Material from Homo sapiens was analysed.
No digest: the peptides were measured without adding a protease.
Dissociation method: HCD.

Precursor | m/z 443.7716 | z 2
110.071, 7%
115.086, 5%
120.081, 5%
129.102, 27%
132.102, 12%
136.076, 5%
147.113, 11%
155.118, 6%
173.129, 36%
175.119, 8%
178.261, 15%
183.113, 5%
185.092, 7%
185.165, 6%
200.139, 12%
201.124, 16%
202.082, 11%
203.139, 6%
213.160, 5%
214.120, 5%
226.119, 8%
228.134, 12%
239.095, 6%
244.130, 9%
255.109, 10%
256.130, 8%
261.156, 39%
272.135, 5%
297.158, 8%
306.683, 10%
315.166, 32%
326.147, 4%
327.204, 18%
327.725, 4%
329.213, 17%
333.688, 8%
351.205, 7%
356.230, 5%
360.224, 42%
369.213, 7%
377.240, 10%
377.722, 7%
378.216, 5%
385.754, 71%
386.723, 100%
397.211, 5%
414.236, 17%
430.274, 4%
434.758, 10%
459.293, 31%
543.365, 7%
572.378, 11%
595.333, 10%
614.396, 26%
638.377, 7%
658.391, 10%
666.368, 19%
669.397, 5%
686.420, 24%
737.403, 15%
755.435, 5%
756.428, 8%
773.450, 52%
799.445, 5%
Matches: {"LSNLVVNK": "99%"}
PTMs: none
Precursor mass error: +0.3 ppm
Bonds covered: 7 of 7
Protein: 26S proteasome non-ATPase regulatory subunit 12 (PSMD12, O00232)
Organism: Homo sapiens
Neutral mass: 885.529 Da
Fragment annotation:
147.113 → y1
261.156 → y2
360.224 → y3
459.293 → y4
572.378 → y5
686.420 → y6
773.450 → y7
201.124 → b2
315.166 → b3
129.102 → y1-H2O
244.130 → y2-NH3
669.397 → y6-NH3
755.435 → y7-H2O
756.428 → y7-NH3
183.113 → b2-H2O
297.158 → b3-H2O
173.129 → a2
327.204 → int. NLV
414.236 → int. SNLV